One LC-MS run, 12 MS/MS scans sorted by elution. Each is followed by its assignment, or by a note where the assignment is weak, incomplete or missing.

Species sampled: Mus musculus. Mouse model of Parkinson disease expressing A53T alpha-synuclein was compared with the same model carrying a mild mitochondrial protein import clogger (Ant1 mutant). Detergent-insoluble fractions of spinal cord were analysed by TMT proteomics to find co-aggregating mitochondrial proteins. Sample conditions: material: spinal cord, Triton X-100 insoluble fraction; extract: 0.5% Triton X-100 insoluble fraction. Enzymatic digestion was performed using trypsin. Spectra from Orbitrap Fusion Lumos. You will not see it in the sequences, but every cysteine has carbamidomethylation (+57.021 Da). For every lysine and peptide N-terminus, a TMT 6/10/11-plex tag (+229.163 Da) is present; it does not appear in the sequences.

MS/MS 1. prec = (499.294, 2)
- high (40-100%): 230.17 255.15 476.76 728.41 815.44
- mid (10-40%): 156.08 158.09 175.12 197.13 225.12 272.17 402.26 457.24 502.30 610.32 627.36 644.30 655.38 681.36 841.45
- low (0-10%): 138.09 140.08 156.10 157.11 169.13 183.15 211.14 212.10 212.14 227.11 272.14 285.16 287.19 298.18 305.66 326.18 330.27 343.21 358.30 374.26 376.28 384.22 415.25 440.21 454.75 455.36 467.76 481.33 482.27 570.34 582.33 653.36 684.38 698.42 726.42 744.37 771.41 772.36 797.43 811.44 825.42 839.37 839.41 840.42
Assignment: unassigned

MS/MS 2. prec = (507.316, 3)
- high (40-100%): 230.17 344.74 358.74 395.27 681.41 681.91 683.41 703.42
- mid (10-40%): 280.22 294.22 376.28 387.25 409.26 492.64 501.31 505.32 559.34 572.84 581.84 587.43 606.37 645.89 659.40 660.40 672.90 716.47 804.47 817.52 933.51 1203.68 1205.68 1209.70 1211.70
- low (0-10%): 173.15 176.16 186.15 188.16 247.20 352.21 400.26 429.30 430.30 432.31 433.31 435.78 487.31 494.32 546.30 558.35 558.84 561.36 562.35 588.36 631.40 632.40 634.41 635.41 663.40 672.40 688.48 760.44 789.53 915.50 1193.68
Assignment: KETPTEK
Posterior probability: 0.90
Alternative assignments: none in contention
Modifications: only the fixed ones
Molecular formula: C59[13C]12H121N12[15N]3O20
Backbone bonds with an ion: 6 of 6
Annotated peaks:
230.17 → cleaved tag
294.22 → b1^2
352.21 → y4^2
358.74 → b2^2
376.28 → y1
400.26 → b3-H2O^2
409.26 → b3^2
487.31 → y2-H2O
501.31 → precursor-H2O^3
505.32 → y2
572.84 → b6^2
587.43 → b1
588.36 → y3-H2O
606.37 → y3
688.48 → a2
703.42 → y4
716.47 → b2
789.53 → a3
804.47 → y5
817.52 → b3
915.50 → y6-H2O
933.51 → y6

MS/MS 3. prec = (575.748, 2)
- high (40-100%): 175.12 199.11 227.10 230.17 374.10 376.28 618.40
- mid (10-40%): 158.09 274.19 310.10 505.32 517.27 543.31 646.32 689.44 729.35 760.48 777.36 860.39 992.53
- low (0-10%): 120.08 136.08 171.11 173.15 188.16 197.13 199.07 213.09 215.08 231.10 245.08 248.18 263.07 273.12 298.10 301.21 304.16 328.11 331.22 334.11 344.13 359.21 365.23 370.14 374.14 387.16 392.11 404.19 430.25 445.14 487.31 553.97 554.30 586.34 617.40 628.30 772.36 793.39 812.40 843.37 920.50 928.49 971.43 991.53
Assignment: unidentified

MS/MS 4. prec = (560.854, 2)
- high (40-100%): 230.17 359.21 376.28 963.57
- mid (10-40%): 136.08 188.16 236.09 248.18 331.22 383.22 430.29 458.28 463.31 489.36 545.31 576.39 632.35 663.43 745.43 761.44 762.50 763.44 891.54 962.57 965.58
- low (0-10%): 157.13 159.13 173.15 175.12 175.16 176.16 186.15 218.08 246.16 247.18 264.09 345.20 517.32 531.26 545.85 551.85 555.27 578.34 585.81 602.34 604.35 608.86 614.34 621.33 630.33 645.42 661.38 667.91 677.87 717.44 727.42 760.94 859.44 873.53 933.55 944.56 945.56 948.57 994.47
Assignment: no reliable match

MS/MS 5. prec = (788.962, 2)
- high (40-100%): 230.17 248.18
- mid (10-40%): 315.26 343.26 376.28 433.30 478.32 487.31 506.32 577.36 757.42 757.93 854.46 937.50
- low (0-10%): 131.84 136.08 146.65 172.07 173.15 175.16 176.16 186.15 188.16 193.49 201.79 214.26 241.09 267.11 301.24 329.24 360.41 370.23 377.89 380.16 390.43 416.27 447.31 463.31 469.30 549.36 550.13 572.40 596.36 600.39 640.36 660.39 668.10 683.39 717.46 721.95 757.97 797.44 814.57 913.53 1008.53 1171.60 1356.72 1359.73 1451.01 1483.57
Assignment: VSAIPTNM[+15.9949]AAK
Posterior probability: 0.75
Alternative assignments: another sequence or form (0.25)
Annotated peaks:
230.17 → cleaved tag
301.24 → a1
329.24 → b1
376.28 → y1
416.27 → b2
447.31 → y2
469.30 → b3-H2O
487.31 → b3
572.40 → a4
600.39 → b4
913.53 → y7-CH4SO

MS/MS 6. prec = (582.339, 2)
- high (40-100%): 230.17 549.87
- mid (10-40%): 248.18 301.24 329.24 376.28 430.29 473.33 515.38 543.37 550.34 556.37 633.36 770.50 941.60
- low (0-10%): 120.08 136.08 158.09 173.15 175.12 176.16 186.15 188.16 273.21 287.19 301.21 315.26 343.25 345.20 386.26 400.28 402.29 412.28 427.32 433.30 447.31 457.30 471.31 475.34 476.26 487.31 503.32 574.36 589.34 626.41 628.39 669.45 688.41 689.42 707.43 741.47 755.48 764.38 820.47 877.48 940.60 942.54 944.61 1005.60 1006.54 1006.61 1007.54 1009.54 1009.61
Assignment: DIVALM[+15.9949]TR
Posterior probability: 0.50
Alternative assignments: another sequence or form (0.50)
Annotated peaks:
158.09 → y1-NH3
175.12 → y1
230.17 → cleaved tag
345.20 → b1
430.29 → a2
550.34 → precursor-CH4SO^2
628.39 → b4
741.47 → b5
755.48 → y7-CH4SO

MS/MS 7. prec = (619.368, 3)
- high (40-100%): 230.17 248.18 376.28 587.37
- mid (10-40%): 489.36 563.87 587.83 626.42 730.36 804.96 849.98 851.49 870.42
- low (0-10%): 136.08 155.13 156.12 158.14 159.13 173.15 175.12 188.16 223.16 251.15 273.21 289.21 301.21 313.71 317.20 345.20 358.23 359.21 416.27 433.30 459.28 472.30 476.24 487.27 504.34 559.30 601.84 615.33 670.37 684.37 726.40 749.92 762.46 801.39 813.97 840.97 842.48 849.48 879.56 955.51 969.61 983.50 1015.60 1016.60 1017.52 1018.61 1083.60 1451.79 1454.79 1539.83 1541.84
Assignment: no peptide assigned

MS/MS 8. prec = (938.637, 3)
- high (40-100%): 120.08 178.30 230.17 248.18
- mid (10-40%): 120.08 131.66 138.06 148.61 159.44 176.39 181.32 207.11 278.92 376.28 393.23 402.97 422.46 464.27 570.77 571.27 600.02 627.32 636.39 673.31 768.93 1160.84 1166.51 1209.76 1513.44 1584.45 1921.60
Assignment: unassigned

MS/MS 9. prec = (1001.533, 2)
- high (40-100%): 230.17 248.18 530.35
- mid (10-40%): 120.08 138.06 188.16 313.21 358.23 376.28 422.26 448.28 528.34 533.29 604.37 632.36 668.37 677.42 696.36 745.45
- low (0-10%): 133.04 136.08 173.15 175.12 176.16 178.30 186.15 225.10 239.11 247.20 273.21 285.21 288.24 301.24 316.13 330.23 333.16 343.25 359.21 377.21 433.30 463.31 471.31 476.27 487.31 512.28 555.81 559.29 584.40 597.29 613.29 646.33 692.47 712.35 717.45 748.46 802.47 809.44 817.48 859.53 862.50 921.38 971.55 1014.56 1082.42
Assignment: none found

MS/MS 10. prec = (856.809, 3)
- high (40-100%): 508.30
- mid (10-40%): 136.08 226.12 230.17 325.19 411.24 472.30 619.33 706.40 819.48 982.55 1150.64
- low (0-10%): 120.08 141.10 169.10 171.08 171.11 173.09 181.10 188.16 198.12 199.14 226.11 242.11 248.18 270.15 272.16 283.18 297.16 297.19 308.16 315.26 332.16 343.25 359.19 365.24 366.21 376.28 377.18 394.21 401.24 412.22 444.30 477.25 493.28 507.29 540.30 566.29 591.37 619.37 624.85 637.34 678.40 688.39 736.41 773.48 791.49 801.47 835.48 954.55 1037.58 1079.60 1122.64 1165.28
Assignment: unidentified

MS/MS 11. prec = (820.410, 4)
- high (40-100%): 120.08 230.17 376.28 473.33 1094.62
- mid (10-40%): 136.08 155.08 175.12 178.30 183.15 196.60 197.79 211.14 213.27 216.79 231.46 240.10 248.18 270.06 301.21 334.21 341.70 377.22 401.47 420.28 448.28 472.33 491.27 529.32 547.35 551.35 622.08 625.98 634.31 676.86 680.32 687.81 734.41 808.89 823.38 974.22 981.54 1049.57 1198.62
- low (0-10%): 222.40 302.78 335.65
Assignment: no peptide assigned

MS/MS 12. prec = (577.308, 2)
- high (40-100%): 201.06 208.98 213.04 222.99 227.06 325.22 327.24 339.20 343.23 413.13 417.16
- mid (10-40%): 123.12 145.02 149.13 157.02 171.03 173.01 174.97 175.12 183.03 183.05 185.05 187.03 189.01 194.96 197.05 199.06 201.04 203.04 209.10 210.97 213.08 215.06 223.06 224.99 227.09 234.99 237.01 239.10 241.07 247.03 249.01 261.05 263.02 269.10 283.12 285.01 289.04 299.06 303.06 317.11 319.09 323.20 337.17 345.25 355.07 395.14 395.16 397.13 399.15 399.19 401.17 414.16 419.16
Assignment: unknown